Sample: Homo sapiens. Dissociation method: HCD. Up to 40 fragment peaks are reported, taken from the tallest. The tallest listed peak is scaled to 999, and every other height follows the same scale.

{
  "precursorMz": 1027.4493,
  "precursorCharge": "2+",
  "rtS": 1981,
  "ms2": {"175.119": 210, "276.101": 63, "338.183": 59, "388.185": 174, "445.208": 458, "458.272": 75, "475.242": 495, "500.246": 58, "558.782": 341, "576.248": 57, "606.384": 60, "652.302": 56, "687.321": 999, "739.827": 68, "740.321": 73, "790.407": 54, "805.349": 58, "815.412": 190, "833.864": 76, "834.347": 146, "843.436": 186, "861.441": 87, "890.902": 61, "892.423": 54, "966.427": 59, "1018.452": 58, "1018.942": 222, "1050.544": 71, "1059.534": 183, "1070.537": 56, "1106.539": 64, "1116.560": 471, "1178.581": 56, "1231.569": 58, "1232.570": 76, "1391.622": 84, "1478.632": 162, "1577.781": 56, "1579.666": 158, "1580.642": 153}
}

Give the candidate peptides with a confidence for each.
[-17.0265]-QYLGMSC[+57.0215]DGPFKPDHYR
Est. probability: 99%

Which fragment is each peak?
ion	m/z
y(1)	175.119
y(2)	338.183
y(3)	475.242
y(5)	687.321
y(6)	815.412
y(8)	1059.534
y(9)	1116.560
y(9)^2	558.782
y(11)	1391.622
y(12)^2	739.827
y(13)^2	805.349
y(14)^2	833.864
b(3)	388.185
b(4)	445.208
b(5)	576.248
b(14)	1579.666
parent-18^2	1018.452
parent-17^2	1018.942
int(GMS)	276.101